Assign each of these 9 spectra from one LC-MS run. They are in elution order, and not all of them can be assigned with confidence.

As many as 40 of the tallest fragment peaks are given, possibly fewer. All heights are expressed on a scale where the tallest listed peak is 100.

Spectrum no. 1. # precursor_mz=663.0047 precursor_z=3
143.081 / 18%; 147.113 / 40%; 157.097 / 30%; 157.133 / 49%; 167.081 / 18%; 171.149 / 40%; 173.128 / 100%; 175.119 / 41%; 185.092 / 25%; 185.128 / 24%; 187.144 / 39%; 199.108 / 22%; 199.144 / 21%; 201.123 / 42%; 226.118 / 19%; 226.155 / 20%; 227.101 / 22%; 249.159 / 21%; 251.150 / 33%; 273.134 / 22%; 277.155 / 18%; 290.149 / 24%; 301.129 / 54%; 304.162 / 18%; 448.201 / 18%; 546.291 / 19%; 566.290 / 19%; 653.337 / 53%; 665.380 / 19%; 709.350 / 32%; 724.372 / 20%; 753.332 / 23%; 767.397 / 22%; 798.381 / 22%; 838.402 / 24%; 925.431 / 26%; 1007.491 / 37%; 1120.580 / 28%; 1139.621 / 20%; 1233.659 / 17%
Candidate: AAFYHYILSSGDRNLMK with an M+1 precursor
Confidence in the match: secure, 99%
Molecular formula: C90H136N24O25S | Matched intensity: 20% | Neutral mass: 1985.992 Da (M+1 peak) | Stretches of unproven order: H5-Y6, S9-N14, L15-M16
Fragment matches: {"147.113": "y1", "1007.491": "y9", "1120.580": "y10", "290.149": "b3", "753.332": "b6", "798.381": "b14^2", "767.397": "y13^2", "143.081": "b2", "1233.659": "y11"}

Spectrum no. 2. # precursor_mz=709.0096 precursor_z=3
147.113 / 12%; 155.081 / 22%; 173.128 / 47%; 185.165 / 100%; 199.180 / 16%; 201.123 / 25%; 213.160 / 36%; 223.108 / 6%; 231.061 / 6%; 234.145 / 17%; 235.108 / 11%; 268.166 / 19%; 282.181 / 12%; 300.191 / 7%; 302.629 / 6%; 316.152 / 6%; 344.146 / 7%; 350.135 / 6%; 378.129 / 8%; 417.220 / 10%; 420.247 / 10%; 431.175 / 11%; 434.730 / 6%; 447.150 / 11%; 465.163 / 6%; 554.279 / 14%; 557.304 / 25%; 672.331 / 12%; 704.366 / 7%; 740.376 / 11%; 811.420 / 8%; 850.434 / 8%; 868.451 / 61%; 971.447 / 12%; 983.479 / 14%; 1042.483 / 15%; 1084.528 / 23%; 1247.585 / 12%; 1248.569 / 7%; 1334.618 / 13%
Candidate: VLSIDDFSYTDPVDHSVSK with an M+1 precursor
Confidence in the match: secure, 99%
Molecular formula: C94H142N22O34 | Matched intensity: 75% | Neutral mass: 2124.007 Da (M+1 peak) | Stretches of unproven order: V1-L2, I4-F7, P12-V13, S16-V17
Fragment matches: {"185.165": "a2", "868.451": "y8", "173.128": "internal LS-28", "213.160": "b2", "201.123": "internal LS", "557.304": "y5", "1084.528": "y10", "234.145": "y2", "983.479": "y9", "1334.618": "y12", "672.331": "y6", "1247.585": "y11", "147.113": "y1", "282.181": "b3-18", "431.175": "internal SIDD", "235.108": "internal FS", "420.247": "y4", "850.434": "y8-18", "378.129": "internal DDF", "300.191": "b3", "344.146": "internal IDD", "350.135": "internal DFS", "231.061": "internal DD", "465.163": "internal DDFS", "434.730": "y8^2", "316.152": "internal SID"}

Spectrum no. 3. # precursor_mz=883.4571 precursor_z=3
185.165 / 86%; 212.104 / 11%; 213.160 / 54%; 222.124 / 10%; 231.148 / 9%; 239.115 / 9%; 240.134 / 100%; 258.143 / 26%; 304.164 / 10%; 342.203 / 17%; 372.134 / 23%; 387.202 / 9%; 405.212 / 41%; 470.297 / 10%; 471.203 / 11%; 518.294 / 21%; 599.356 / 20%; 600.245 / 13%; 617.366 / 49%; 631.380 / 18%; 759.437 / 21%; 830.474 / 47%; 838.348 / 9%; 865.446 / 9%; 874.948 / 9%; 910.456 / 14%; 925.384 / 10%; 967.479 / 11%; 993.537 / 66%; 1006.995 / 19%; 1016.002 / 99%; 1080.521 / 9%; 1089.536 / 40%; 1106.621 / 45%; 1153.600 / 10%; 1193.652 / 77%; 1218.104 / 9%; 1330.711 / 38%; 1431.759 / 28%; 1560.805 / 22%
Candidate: LVEKFPNC[Carbamidomethyl]VETHSLYAQILTER with an M+1 precursor
Confidence in the match: secure, 99%
Molecular formula: C118H187N31O36S | Matched intensity: 93% | Neutral mass: 2647.349 Da (M+1 peak) | Stretches of unproven order: L1-V2, C8-V9, E21-R22
Fragment matches: {"240.134": "internal EK-18", "1016.002": "y17^2", "185.165": "a2", "1193.652": "y10", "993.537": "y8", "213.160": "b2", "617.366": "b5", "830.474": "y7", "1106.621": "y9", "405.212": "y3", "1089.536": "y18^2", "1330.711": "y11", "1431.759": "y12", "258.143": "internal EK", "372.134": "internal PNC[Carbamidomethyl]", "1560.805": "y13", "518.294": "y4", "759.437": "y6", "599.356": "b5-18", "1006.995": "y17-18^2", "631.380": "y5", "342.203": "b3", "910.456": "y15^2", "600.245": "internal PNC[Carbamidomethyl]VE", "471.203": "internal PNC[Carbamidomethyl]V", "212.104": "internal PN", "967.479": "y16^2", "470.297": "b4", "304.164": "y2", "1218.104": "y20^2", "387.202": "y3-18", "239.115": "internal TH"}

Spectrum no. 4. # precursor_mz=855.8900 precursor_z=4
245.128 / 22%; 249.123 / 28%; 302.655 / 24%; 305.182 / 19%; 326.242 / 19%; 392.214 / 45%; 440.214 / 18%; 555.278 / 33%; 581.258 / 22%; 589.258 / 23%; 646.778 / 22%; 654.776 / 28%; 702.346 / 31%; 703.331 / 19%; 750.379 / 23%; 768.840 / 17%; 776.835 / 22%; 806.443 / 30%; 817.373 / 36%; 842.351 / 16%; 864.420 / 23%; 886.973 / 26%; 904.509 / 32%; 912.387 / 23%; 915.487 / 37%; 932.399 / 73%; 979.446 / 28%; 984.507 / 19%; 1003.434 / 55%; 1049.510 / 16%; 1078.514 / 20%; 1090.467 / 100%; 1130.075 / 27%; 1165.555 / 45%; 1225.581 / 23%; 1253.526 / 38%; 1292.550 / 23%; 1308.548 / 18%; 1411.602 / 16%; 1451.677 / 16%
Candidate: LVIPGGIDSHTHM[Oxidation]QMPFMGTYSADDFYSGTK with an M+1 precursor
Confidence in the match: outside chance, 35%
Could also be: LVIPGGIDSHTHMQM[Oxidation]PFMGTYSADDFYSGTK with an M+1 precursor [outside chance, 30%]; LVIPGGIDSHTHMQMPFM[Oxidation]GTYSADDFYSGTK with an M+1 precursor [outside chance, 25%]
Too few site-determining ions to place the modification firmly.
Neutral mass: 3419.531 Da (M+1 peak)
Fragment matches, assuming the first: {"1090.467": "y10", "932.399": "y8", "1003.434": "y9", "392.214": "y4", "1253.526": "y11", "817.373": "y7", "555.278": "y5", "702.346": "y6", "245.128": "internal PF", "305.182": "y3", "326.242": "b3", "440.214": "internal PGGID", "1411.602": "y13"}

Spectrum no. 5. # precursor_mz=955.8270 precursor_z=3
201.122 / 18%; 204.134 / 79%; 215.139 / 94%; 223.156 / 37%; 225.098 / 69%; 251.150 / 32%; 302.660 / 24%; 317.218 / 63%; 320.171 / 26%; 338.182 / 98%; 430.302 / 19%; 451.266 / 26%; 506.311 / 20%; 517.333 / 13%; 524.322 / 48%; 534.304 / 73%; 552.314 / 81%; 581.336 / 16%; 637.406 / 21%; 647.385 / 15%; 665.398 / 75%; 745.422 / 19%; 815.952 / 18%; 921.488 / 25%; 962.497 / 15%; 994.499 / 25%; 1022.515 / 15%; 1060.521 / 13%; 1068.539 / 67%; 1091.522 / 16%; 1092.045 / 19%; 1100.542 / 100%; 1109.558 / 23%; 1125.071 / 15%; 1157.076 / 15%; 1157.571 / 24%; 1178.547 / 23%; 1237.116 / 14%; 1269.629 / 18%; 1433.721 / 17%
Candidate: TIISHIPDDRLIM[Oxidation]SFGSGYGGNSLLGK with an M+1 precursor
Confidence in the match: probable, 90%
Molecular formula: C126H202N34O40S | Matched intensity: 84% | Neutral mass: 2864.459 Da (M+1 peak) | Stretches of unproven order: T1-I2, I3-H5, P7-D8, D9-F15, G16-Y19, G20-N22, G26-K27
Fragment matches: {"1100.542": "y21^2", "338.182": "internal ISH", "215.139": "b2", "552.314": "b5", "204.134": "y2", "665.398": "b6", "534.304": "b5-18", "225.098": "internal SH", "1068.539": "y21-64^2", "317.218": "y3", "524.322": "a5", "223.156": "internal HI-28", "251.150": "internal HI", "451.266": "internal IISH", "320.171": "internal ISH-18", "994.499": "y19^2", "1157.571": "y22^2 13C", "1109.558": "y12", "637.406": "a6", "745.422": "y8", "430.302": "y4", "201.122": "internal IS", "1091.522": "y21-18^2", "1157.076": "y22^2", "962.497": "y19-64^2", "647.385": "b6-18", "1060.521": "b19^2", "517.333": "y5"}

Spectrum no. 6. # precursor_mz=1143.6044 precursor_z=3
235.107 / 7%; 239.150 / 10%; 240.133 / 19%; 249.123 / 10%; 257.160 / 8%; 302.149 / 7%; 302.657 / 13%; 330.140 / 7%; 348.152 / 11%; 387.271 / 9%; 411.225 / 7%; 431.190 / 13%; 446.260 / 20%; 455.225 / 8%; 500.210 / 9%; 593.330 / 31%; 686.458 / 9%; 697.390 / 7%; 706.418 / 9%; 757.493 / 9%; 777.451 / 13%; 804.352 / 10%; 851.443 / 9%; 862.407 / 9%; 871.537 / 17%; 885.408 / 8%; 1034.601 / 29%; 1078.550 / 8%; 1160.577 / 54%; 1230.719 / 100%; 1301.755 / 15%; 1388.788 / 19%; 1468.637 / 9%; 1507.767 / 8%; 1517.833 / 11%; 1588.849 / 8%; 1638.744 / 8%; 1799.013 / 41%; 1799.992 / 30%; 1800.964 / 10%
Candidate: EAFTSGQTVFSFAQKPLAESAPVYNASLVLVR with an M+1 precursor
Confidence in the match: probable, 90%
Molecular formula: C157H243N39O47 | Matched intensity: 52% | Neutral mass: 3427.791 Da (M+1 peak) | Stretches of unproven order: E1-F3, T4-K15, P16-A18, P22-V23, S27-V29, L30-R32
Fragment matches: {"1230.719": "y11", "1799.013": "y17", "1034.601": "y9", "1388.788": "y13", "871.537": "y8", "1301.755": "y12", "431.190": "b4-18", "348.152": "b3", "1517.833": "y14", "249.123": "internal FT", "804.352": "b8-18", "757.493": "y7", "686.458": "y6", "387.271": "y3", "257.160": "y2-17", "330.140": "b3-18", "411.225": "internal PLAE", "235.107": "internal FS"}

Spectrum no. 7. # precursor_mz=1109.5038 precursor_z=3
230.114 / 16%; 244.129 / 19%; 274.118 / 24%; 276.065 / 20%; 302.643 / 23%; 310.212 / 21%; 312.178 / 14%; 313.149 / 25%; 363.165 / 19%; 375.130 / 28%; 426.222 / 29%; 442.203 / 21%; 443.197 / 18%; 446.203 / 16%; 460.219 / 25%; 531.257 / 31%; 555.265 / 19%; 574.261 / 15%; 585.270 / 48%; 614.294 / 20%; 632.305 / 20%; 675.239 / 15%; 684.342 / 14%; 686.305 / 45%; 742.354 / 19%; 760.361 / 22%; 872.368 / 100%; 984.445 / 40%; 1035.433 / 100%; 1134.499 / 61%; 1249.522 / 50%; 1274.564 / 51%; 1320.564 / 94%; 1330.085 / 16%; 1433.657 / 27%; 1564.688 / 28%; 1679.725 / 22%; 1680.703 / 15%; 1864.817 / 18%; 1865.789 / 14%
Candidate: SVGSFATQPLVC[Carbamidomethyl]DVNADMIADVYGEMENHR with an M+1 precursor
Confidence in the match: secure, 99%
Molecular formula: C140H217N39O49S3 | Matched intensity: 77% | Neutral mass: 3325.490 Da (M+1 peak) | Stretches of unproven order: S1-G3, S4-Q8, P9-A16, G24-E25, H29-R30
Fragment matches: {"1035.433": "y8", "872.368": "y7", "1320.564": "y11", "1134.499": "y9", "1274.564": "y22^2", "1249.522": "y10", "585.270": "internal PLVC[Carbamidomethyl]D", "686.305": "y5", "531.257": "b6-18", "426.222": "y3", "1564.688": "y13", "1433.657": "y12", "460.219": "b5-18", "313.149": "b4-18", "1679.725": "y14", "760.361": "b8-18", "310.212": "internal PLV", "632.305": "b7-18", "276.065": "internal C[Carbamidomethyl]D", "555.265": "y4", "244.129": "b3", "363.165": "internal GSFA", "230.114": "internal TQ", "1330.085": "y23-17^2", "684.342": "internal PLVC[Carbamidomethyl]DV", "312.178": "y2"}

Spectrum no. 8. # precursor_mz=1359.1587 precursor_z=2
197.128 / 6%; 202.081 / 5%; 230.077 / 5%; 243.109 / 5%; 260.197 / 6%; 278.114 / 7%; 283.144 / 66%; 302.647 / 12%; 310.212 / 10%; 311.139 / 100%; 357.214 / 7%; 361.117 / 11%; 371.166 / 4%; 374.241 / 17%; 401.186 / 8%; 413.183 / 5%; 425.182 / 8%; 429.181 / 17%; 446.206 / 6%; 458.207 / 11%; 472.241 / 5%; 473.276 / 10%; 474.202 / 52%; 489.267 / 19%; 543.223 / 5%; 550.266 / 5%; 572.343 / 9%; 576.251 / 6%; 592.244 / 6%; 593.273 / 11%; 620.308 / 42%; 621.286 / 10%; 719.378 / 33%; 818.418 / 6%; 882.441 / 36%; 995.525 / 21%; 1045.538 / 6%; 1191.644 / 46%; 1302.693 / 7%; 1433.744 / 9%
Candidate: YFYFYNSGLQNQPVLYVMDNLK with an M+1 precursor
Confidence in the match: probable, 90%
Could also be: YFYFYN[Deamidated]SGLQNQPVLYVMDNLK [outside chance, 5%]
Either deamidation, or the instrument picked a heavier isotope.
Molecular formula: C129H182N28O35S | Matched intensity: 84% | Neutral mass: 2716.303 Da (M+1 peak) | Stretches of unproven order: Y1-F2, F4-Q10, N11-Q12, P13-V14, L21-K22
Fragment matches, assuming the first: {"311.139": "b2", "283.144": "a2", "474.202": "b3", "1191.644": "y10", "620.308": "y5", "882.441": "y7", "719.378": "y6", "995.525": "y8", "489.267": "y4", "374.241": "y3", "458.207": "internal FYF", "361.117": "internal MDN", "473.276": "internal PVLY", "310.212": "internal PVL", "572.343": "internal PVLYV", "1433.744": "y12", "425.182": "internal FYN", "278.114": "internal YN", "357.214": "y3-17", "446.206": "a3", "260.197": "y2", "197.128": "internal PV", "202.081": "internal NS", "243.109": "internal QN", "472.241": "y4-17", "230.077": "internal DN", "371.166": "internal QNQ"}

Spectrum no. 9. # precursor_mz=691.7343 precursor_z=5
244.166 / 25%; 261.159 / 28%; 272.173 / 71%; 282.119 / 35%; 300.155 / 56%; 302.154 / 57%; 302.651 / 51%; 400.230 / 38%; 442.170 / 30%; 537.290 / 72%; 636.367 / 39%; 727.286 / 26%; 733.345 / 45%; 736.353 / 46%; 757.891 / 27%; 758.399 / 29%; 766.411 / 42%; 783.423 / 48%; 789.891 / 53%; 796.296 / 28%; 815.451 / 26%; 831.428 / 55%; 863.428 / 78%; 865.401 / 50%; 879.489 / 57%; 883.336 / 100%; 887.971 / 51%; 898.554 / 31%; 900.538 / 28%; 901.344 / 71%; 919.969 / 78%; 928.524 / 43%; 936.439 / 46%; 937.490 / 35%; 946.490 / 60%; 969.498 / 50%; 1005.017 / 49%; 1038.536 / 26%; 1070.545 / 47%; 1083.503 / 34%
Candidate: SGHPTSC[Carbamidomethyl]SSIAEVMAVLFLDEM[Oxidation]KYFVHQPR with an M+2 precursor
Confidence in the match: secure, 99%
Molecular formula: C152H234N40O46S3 | Matched intensity: 75% | Neutral mass: 3453.635 Da (M+2 peak) | Stretches of unproven order: S1-H3, P4-C7, I10-V13, D20-K23, P29-R30
Fragment matches: {"883.336": "b9-18", "919.969": "y14^2", "863.428": "y13^2", "537.290": "y4", "901.344": "b9", "272.173": "y2", "946.490": "y7", "302.154": "internal VMA", "300.155": "internal AEV", "831.428": "y13-64^2", "789.891": "y12^2", "887.971": "y14-64^2", "969.498": "y15^2", "1005.017": "y16^2", "783.423": "y6", "1070.545": "y17^2", "733.345": "y11^2", "766.411": "y6-17", "636.367": "y5", "400.230": "y3", "282.119": "b3", "442.170": "b9-18^2", "758.399": "y12-64^2 13C", "796.296": "b8-18", "261.159": "internal LF", "757.891": "y12-64^2", "1038.536": "y17-64^2", "727.286": "b7"}

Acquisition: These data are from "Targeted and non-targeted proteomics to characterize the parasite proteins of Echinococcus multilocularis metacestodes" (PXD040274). Sample source (organism): Echinococcus multilocularis. Conditions of this sample: material: metacestode vesicle tissue; method: nanoLC C18, Q Exactive, data-dependent label-free. The enzyme used for digestion was trypsin. Ions fragmented via HCD.